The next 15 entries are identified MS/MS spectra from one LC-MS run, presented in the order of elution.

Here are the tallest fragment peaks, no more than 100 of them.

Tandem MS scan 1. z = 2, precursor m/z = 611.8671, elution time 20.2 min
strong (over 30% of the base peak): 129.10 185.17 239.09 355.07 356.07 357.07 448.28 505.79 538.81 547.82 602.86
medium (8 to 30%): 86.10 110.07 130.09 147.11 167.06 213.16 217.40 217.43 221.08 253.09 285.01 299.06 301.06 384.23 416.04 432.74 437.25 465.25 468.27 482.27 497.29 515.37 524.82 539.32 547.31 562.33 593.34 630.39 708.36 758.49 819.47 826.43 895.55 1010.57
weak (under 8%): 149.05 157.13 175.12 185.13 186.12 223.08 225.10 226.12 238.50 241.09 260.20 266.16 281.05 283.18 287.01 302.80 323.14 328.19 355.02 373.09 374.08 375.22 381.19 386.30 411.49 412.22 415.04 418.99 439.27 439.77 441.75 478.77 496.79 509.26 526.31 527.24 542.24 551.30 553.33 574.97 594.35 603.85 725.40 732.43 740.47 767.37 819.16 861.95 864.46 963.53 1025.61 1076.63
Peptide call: VLDHKDRVLK (0.99)
Chemical formula: C54H95N17O15
Calculated mass: 1221.7194 Da
Precursor error: +0.2 ppm
Protein's organism: Mus musculus
Observed mass: 1221.720 Da
Identified fragments:
86.10,imm L/I
110.07,imm H
129.10,y1-H2O
130.09,y1-NH3
147.11,y1
185.17,a2
213.16,b2
225.10,int DH-CO
253.09,int DH
260.20,y2
266.16,int HK
328.19,b3
381.19,int DHK
432.74,b7^2
437.25,a4
439.27,y7-H2O^2
439.77,y7-NH3^2
448.28,y7^2
465.25,b4
482.27,b8^2
496.79,y8-H2O^2
505.79,y8^2
515.37,y4
538.81,b9^2
553.33,y9-H2O^2
562.33,y9^2
593.34,b5
602.86,precursor-H2O^2
630.39,y5
708.36,b6
740.47,y6-H2O
758.49,y6
864.46,b7
895.55,y7
963.53,b8
1010.57,y8
1076.63,b9

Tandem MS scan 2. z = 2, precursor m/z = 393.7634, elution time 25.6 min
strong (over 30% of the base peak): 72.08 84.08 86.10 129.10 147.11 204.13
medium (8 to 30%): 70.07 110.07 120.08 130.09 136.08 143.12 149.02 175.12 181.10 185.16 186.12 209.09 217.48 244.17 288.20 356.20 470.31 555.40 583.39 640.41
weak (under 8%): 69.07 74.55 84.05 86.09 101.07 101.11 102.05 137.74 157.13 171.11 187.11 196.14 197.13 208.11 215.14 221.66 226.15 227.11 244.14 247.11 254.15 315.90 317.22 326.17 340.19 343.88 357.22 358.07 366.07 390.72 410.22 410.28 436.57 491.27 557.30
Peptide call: SRILLGK (0.95)
Chemical formula: C35H67N11O9
Calculated mass: 785.5123 Da
Precursor error: -0.1 ppm
Protein's organism: Mus musculus
Observed mass: 785.512 Da
Identified fragments:
84.08,imm K-NH3
86.10,imm L/I
101.11,imm K
129.10,y1-H2O
130.09,y1-NH3
147.11,y1
186.12,y2-H2O
187.11,y2-NH3
204.13,y2
227.11,b2-NH3
244.14,b2
317.22,y3
357.22,b3
470.31,b4
555.40,a5
583.39,b5
640.41,b6

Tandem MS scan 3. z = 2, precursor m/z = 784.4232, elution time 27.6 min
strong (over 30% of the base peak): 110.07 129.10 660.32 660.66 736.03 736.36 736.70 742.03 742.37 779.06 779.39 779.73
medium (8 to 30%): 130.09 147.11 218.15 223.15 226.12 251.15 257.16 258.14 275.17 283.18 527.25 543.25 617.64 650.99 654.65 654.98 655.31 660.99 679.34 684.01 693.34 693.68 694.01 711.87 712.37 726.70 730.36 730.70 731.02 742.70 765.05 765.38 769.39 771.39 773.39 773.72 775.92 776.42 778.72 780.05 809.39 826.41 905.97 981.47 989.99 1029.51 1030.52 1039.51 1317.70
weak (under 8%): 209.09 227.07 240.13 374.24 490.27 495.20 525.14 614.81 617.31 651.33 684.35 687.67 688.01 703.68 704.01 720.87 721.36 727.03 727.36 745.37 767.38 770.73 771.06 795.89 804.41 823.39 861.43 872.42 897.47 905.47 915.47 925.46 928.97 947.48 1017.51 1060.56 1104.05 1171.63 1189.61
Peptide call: HLKEISELQSQQK (0.90)
Chemical formula: C67H114N20O23
Calculated mass: 1566.8366 Da
Precursor error: -3.0 ppm
Protein's organism: Mus musculus
Observed mass: 1566.832 Da
Identified fragments:
110.07,imm H
129.10,y1-H2O
130.09,y1-NH3
147.11,y1
223.15,a2
251.15,b2
257.16,y2-H2O
258.14,y2-NH3
275.17,y2
490.27,y4
775.92,precursor-NH3^2
776.42,precursor-NH3^2 13C
947.48,y8
1060.56,y9
1189.61,y10
1317.70,y11

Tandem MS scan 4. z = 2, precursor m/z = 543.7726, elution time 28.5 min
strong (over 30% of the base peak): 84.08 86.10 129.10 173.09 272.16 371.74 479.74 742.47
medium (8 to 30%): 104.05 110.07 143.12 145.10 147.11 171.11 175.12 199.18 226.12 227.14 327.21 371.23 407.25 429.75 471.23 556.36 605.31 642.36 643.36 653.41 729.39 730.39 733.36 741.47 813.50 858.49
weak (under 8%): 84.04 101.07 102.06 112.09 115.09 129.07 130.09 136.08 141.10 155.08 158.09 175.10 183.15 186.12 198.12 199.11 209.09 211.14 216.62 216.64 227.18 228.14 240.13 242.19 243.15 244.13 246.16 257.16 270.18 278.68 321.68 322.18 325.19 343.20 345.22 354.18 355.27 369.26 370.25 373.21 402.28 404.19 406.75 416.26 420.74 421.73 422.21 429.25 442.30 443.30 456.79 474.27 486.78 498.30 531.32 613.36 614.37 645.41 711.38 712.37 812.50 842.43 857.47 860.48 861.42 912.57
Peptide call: GAPQQMEVAR (0.90)
Chemical formula: C44H75N15O15S
Calculated mass: 1085.5288 Da
Precursor error: +1.7 ppm
Protein's organism: Mus musculus
Observed mass: 1085.531 Da
Identified fragments:
84.04,imm E-H2O
101.07,a2
102.06,imm E
104.05,imm M
112.09,imm R-NH3
129.07,b2
158.09,y1-NH3
175.12,y1
198.12,a3
226.12,b3
246.16,y2
345.22,y3
354.18,b4
422.21,y7-H2O^2
471.23,y8-NH3^2
474.27,y4
479.74,y8^2
605.31,y5
733.36,y6
861.42,y7
Apparently also in the isolation window: TAVAPIERVK (2+), giving y1 147.11, b2 173.09, b3 272.16, b4 343.20, y3 402.28, y4 531.32, y7 812.50

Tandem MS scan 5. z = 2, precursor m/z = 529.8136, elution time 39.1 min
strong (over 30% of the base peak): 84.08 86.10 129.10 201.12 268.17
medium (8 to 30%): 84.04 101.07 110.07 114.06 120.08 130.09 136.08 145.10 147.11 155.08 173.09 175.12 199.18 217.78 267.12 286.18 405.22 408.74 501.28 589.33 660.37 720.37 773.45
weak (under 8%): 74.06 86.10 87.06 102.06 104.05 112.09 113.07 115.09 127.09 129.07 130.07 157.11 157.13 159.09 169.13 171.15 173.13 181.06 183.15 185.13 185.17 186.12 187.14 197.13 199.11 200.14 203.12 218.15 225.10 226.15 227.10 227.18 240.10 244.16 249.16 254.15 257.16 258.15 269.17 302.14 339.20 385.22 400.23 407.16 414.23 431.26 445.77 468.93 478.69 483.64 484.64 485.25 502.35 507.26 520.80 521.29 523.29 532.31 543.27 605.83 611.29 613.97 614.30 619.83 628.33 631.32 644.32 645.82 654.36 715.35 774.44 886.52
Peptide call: ATILAGTANVK (0.99)
Chemical formula: C46H83N13O15
Calculated mass: 1057.6132 Da
Precursor error: -0.5 ppm
Protein's organism: Mus musculus
Observed mass: 1057.613 Da
Identified fragments:
74.06,imm T
84.08,imm K-NH3
86.10,imm L/I
87.06,imm N
129.10,y1-H2O
130.09,y1-NH3
145.10,a2
147.11,y1
155.08,b2-H2O
173.09,b2
258.15,y5-NH3^2
268.17,b3-H2O
286.18,b3
414.23,y4-NH3
431.26,y4
520.80,precursor-H2O^2
532.31,y5
589.33,y6
660.37,y7
773.45,y8
886.52,y9

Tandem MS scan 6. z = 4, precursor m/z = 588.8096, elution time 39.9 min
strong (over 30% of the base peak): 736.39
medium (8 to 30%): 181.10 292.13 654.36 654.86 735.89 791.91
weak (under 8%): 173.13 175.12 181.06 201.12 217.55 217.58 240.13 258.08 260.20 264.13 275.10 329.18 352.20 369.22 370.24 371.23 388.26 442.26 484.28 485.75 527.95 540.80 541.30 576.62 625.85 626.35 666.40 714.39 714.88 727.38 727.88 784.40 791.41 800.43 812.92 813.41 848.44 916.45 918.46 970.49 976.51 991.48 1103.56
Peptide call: LSGLSAQAGPSGKDLPGPTEERGK (0.90)
Chemical formula: C99H166N30O36
Calculated mass: 2351.2081 Da
Precursor error: +0.5 ppm
Protein's organism: Mus musculus
Observed mass: 2351.209 Da
Identified fragments:
173.13,a2
201.12,b2
240.13,b3-H2O
371.23,b4
485.75,y9^2
727.38,y14-NH3^2
727.88,y14-NH3^2 13C
735.89,y14^2
784.40,y15^2
812.92,y16^2
848.44,y17^2
970.49,y9
1103.56,b23^2

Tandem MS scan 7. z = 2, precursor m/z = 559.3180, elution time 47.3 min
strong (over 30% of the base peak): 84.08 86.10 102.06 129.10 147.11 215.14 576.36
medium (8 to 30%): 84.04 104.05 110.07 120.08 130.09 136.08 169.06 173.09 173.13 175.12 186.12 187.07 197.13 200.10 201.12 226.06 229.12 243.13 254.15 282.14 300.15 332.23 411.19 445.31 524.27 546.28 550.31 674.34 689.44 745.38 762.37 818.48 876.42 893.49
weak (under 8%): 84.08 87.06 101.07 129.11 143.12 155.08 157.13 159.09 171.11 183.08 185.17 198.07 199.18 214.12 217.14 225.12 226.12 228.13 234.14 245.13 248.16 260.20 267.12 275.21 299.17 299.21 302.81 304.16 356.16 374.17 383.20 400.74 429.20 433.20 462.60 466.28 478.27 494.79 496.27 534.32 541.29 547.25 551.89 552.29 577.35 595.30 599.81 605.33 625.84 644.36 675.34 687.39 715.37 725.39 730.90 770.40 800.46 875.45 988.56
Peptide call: EGLEIMIGKK (0.99)
Chemical formula: C49H88N12O15S
Calculated mass: 1116.6213 Da
Precursor error: +0.1 ppm
Protein's organism: Mus musculus
Observed mass: 1116.621 Da
Identified fragments:
84.04,imm E-H2O
84.08,imm K-NH3
86.10,imm L/I
102.06,a1
104.05,imm M
129.10,y1-H2O
130.09,y1-NH3
147.11,y1
169.06,b2-H2O
187.07,b2
275.21,y2
282.14,b3-H2O
299.21,int IGK
300.15,b3
332.23,y3
356.16,int EIM-H2O
374.17,int EIM
400.74,y7-H2O^2
411.19,b4-H2O
429.20,b4
445.31,y4
466.28,y8^2
494.79,y9^2
524.27,b5-H2O
550.31,precursor-H2O^2
576.36,y5
689.44,y6
800.46,y7-H2O
818.48,y7

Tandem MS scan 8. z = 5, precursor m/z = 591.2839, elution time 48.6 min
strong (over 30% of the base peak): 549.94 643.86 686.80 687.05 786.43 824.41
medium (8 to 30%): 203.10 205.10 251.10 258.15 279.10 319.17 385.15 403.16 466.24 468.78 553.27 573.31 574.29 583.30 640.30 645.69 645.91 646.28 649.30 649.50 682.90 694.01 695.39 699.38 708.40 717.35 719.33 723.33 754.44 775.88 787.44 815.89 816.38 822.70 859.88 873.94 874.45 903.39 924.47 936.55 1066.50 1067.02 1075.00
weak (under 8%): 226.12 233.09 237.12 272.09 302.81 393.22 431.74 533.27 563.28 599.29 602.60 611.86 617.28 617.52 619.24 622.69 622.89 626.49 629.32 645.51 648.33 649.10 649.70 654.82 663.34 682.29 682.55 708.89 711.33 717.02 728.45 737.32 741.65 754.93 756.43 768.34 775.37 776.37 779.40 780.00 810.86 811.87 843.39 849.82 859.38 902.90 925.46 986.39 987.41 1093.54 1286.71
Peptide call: TTYDSSLSSYTVPLEKDNSEEFRQR (0.90)
Chemical formula: C126H194N34O48
Calculated mass: 2951.3785 Da
Precursor error: +1.6 ppm
Protein's organism: Mus musculus
Observed mass: 2951.383 Da
Identified fragments:
203.10,b2
533.27,y8^2
549.94,y13^3
654.82,y10^2
719.33,y11^2
768.34,b7
775.88,y12^2
815.89,y13-NH3^2
824.41,y13^2
873.94,y14^2
874.45,y14^2 13C
924.47,y15^2

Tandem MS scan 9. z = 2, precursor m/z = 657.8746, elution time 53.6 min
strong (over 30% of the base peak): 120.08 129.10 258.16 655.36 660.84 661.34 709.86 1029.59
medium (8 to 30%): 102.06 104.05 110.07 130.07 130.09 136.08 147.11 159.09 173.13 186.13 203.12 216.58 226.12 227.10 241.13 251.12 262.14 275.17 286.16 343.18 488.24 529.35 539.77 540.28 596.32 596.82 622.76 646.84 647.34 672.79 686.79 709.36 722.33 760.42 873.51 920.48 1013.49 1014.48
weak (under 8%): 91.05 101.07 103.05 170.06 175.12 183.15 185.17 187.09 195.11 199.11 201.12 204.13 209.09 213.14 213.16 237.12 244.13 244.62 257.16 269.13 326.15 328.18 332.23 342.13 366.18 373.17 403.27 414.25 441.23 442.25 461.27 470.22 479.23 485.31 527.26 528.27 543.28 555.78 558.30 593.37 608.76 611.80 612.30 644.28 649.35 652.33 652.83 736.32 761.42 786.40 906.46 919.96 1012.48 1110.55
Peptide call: WVGVILDEAKGK (0.99)
Chemical formula: C61H99N15O17
Calculated mass: 1313.7343 Da
Precursor error: +0.2 ppm
Protein's organism: Mus musculus
Observed mass: 1313.735 Da
Identified fragments:
102.06,imm E
129.10,y1-H2O
130.09,y1-NH3
147.11,y1
159.09,imm W
204.13,y2
258.16,a2
286.16,b2
332.23,y3
343.18,b3
403.27,y4
414.25,a4
442.25,b4
647.34,y6
760.42,y7
873.51,y8
1029.59,y10

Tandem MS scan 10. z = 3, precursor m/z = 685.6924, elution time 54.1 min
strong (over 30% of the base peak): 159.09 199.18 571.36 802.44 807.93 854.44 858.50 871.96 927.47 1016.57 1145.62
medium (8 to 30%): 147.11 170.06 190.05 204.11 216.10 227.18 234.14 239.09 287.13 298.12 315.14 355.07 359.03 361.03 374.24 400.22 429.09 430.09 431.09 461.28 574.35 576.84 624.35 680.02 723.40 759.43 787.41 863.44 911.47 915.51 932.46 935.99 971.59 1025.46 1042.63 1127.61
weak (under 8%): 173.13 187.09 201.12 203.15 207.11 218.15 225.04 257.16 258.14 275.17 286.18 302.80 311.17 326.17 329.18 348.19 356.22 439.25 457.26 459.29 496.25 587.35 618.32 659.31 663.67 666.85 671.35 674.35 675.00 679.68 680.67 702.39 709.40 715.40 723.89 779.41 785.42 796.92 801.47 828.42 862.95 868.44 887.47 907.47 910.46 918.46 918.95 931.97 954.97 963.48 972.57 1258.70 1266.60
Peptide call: SRGVVAIRDGAYSLFDNSK (0.90)
Chemical formula: C89H143N27O29
Calculated mass: 2054.0545 Da
Precursor error: +0.4 ppm
Protein's organism: Mus musculus
Observed mass: 2054.055 Da
Identified fragments:
147.11,y1
234.14,y2
348.19,y3
666.85,b13^2
679.68,precursor-H2O^3
680.02,precursor-NH3^3
723.40,b14^2
796.92,b15^2
828.42,y15^2
854.44,b16^2
911.47,b17^2
954.97,b18^2
Apparently also in the isolation window: LSQALGNITVVQK (2+), giving b2 201.12, y2 275.17, b3 329.18, y3 374.24, b4 400.22, y5 574.35, y8 858.50, y10 1042.63

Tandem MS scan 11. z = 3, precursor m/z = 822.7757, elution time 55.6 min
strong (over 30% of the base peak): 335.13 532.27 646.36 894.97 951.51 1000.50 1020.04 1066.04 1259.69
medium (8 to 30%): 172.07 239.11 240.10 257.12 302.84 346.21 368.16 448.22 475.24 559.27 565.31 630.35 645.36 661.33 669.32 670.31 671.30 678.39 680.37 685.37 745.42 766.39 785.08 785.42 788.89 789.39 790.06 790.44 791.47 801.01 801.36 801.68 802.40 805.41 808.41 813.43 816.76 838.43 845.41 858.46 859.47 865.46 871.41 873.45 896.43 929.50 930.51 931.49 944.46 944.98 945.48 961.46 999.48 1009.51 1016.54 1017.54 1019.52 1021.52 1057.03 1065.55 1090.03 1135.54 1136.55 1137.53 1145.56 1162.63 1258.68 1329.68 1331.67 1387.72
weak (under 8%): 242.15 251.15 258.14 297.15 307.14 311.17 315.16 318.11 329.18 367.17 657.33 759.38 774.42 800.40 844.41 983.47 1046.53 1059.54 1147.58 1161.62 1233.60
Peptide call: IGGSIHLIVNNQLGYTTPAERGR (0.90)
Chemical formula: C107H176N34O33
Calculated mass: 2465.3139 Da
Precursor error: -3.5 ppm
Protein's organism: Mus musculus
Observed mass: 2465.305 Da
Identified fragments:
297.15,b4-H2O
315.16,b4
565.31,b6
678.39,b7
685.37,y6
785.08,y22^3
785.42,y22^3 13C
788.89,y14^2
789.39,y14^2 13C
790.44,b15^2
791.47,b8
816.76,precursor-H2O^3
838.43,y15^2
894.97,y16^2
931.49,b18-NH3^2
951.51,y17^2
1020.04,y18^2
1331.67,y12-NH3

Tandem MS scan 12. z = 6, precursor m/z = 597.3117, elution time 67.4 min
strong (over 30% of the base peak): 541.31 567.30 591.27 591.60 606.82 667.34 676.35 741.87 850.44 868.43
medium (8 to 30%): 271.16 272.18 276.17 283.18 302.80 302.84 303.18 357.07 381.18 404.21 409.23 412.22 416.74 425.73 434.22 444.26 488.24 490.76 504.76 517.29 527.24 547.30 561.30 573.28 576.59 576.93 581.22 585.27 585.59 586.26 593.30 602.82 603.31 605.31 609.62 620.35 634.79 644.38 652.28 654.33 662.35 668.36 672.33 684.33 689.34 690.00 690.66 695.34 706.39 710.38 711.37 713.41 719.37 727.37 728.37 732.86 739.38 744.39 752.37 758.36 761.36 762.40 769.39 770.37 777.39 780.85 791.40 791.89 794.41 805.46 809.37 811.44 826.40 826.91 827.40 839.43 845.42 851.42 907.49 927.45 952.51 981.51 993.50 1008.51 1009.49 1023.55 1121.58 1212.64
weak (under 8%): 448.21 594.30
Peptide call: LEEERHTLITEMVALNPDFKPPADYKPPATR (0.99)
Chemical formula: C160H252N42O49S
Calculated mass: 3577.8239 Da
Precursor error: +0.7 ppm
Protein's organism: Mus musculus
Observed mass: 3577.827 Da
Identified fragments:
271.16,y5^2
276.17,y2
381.18,int PPAD
416.74,y7^2
444.26,y4
448.21,b7^2
504.76,b8^2
541.31,y5
561.30,b9^2
567.30,y15^3
594.30,precursor-H2O^6
602.82,b10-H2O^2
603.31,b10-NH3^2
605.31,y16^3
606.82,y11^2
662.35,y12-NH3^2
667.34,b11-H2O^2
672.33,int PPADYK
676.35,b11^2
732.86,b12-H2O^2
741.87,b12^2
744.39,y13^2
791.40,b13^2
826.91,b14^2
850.44,y15^2
1008.51,b8
1121.58,b9
1212.64,y11

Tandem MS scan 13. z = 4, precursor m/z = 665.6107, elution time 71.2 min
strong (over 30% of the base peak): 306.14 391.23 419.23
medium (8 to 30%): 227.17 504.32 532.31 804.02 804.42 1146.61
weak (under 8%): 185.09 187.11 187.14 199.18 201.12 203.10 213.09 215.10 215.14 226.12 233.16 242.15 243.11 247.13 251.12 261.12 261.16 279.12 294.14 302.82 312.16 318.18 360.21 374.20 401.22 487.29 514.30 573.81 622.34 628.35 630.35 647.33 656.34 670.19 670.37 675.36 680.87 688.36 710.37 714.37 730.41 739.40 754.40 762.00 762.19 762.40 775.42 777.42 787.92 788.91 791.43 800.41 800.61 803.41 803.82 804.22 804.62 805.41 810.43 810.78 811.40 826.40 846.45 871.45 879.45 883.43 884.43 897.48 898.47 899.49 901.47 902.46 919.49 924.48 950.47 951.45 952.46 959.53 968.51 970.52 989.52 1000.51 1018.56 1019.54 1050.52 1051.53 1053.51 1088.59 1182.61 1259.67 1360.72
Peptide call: ETVATRVTGAVDVTLGAVQNSVDKTK (0.90)
Chemical formula: C112H195N33O41
Calculated mass: 2658.4188 Da
Precursor error: -1.9 ppm
Protein's organism: Mus musculus
Observed mass: 2658.414 Da
Identified fragments:
203.10,a2
213.09,b2-H2O
312.16,b3-H2O
573.81,y11^2
630.35,y12^2
680.87,y13^2
730.41,y14^2
739.40,b7-H2O
777.42,y23^3
787.92,y15^2
791.43,y7
897.48,b9-H2O
898.47,b9-NH3
901.47,y18^2
902.46,y8-NH3
919.49,y8
968.51,b10-H2O
1018.56,y9
1146.61,y11
1182.61,b12-H2O
1259.67,y12
1360.72,y13

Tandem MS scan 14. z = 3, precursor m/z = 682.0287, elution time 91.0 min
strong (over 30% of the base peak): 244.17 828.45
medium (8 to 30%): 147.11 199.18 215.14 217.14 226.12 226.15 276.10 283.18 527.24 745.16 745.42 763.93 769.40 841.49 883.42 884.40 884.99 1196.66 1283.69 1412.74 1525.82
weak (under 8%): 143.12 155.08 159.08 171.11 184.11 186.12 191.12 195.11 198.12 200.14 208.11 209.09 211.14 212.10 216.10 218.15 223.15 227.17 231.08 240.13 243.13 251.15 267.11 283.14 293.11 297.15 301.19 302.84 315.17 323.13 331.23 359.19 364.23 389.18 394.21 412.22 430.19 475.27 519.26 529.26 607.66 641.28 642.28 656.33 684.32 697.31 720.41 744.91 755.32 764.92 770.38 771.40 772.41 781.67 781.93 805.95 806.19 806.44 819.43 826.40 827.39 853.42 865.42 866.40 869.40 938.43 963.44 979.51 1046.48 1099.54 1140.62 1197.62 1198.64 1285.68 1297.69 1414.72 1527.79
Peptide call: SGMLESGIDRIISQVVDPK (0.99)
Chemical formula: C87H150N24O30S
Calculated mass: 2043.0670 Da
Precursor error: -1.4 ppm
Protein's organism: Mus musculus
Observed mass: 2043.064 Da
Identified fragments:
147.11,y1
226.15,y2-H2O
244.17,y2
276.10,b3
297.15,int SQV-H2O
315.17,int SQV
359.19,y3
389.18,b4
720.41,y13^2
763.93,y14^2
772.41,y7
828.45,y15^2
884.99,y16^2

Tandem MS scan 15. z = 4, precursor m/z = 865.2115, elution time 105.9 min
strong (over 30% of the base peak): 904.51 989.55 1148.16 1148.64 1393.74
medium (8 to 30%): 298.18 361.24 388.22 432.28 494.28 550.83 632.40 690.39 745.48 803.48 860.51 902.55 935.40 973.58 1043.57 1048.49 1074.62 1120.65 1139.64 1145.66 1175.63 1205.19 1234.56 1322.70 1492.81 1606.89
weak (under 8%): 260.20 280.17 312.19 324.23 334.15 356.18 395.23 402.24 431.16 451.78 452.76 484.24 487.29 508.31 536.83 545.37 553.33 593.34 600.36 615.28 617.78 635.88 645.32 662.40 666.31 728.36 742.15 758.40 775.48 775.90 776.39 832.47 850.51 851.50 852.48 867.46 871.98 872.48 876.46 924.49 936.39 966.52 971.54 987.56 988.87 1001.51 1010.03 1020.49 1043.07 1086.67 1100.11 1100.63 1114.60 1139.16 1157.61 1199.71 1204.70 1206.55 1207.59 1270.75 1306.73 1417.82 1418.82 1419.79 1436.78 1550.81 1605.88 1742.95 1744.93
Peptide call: NAREFMGELWPLLLSAQENIAGIPSAFLELK (0.90)
Chemical formula: C159H249N39O45S
Calculated mass: 3456.8115 Da
Precursor error: +1.5 ppm
Protein's organism: Mus musculus
Observed mass: 3456.817 Da
Identified fragments:
260.20,y2
395.23,y7-H2O^2
452.76,y8^2
617.78,b10^2
904.51,y8
935.40,b8
1020.49,a9
1048.49,b9
1074.62,y10
1145.66,y11
1234.56,b10
Apparently also in the isolation window: SPLPLTLQHLVAFWEDISLATIK (3+), giving b3 298.18, y3 361.24, y4 432.28, b5 508.31, y5 545.37, y6 632.40, y7 745.48, y8 860.51, b9 987.56, y9 989.55, y10 1175.63, b11 1199.71, b12 1270.75, y11 1322.70, y12 1393.74, b13 1417.82, y13 1492.81, y14 1605.88, y15 1742.95

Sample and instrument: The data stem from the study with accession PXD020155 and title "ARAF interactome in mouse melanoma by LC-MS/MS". Derived from Mus musculus. Digestion of the proteins employed trypsin. Mass spectrometer Q Exactive HF-X, fragmentation HCD.